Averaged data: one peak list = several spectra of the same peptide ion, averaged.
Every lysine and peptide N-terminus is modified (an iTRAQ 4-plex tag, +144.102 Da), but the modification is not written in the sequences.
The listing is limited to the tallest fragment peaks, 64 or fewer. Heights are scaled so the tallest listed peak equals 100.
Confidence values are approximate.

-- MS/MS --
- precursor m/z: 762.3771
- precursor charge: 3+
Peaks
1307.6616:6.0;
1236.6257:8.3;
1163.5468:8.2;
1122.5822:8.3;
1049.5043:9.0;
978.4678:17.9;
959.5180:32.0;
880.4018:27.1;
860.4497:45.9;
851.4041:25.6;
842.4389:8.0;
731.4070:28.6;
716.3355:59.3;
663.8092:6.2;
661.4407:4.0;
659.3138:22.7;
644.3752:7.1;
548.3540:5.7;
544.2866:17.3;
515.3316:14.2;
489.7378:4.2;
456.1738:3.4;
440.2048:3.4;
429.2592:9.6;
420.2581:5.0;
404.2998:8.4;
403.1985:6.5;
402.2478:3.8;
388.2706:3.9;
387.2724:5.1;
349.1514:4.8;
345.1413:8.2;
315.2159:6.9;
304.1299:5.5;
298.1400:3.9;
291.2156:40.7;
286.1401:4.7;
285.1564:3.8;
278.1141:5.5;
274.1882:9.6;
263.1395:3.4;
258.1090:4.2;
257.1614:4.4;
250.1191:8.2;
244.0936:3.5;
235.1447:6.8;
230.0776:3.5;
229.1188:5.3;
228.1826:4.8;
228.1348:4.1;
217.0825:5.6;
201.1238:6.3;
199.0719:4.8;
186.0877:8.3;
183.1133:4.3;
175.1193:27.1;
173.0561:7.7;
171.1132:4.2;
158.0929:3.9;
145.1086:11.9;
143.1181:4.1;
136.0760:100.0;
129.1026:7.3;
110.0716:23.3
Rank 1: GINDDGYVANYVESEQIVR
P(correct): 99%
Other contenders: -
Theoretical neutral mass: 2284.1093 Da | Cleavages seen: 16 of 18 | Residues whose order the peaks leave open: G1-I2, Y7-V8
Marked peaks: 136.0760 is immonium Y, 143.1181 is VA-CO internal, 145.1086 is whole tag, 158.0929 is y1-NH3, 171.1132 is VA internal, 173.0561 is DG internal, 175.1193 is y1, 186.0877 is AN internal, 199.0719 is ES-H2O internal, 201.1238 is VE-CO internal, 217.0825 is ES internal, 228.1348 is IN internal, 229.1188 is VE internal, 230.0776 is ND internal, 235.1447 is YV-CO internal, 250.1191 is NY-CO internal, 257.1614 is y2-NH3, 258.1090 is EQ internal, 263.1395 is YV internal, 274.1882 is y2, 278.1141 is NY internal, 285.1564 is VAN internal, 315.2159 is b2, 345.1413 is SEQ internal, 349.1514 is ANY internal, 387.2724 is y3, 429.2592 is b3, 515.3316 is y4, 544.2866 is b4, 644.3752 is y5, 659.3138 is b5, 716.3355 is b6, 731.4070 is y6, 842.4389 is y7-H2O, 860.4497 is y7, 959.5180 is y8, 978.4678 is b8, 1049.5043 is b9, 1122.5822 is y9, 1163.5468 is b10, 1236.6257 is y10, 1307.6616 is y11

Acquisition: Sampled organism(s): Plasmodium falciparum. The fragmentation method was HCD.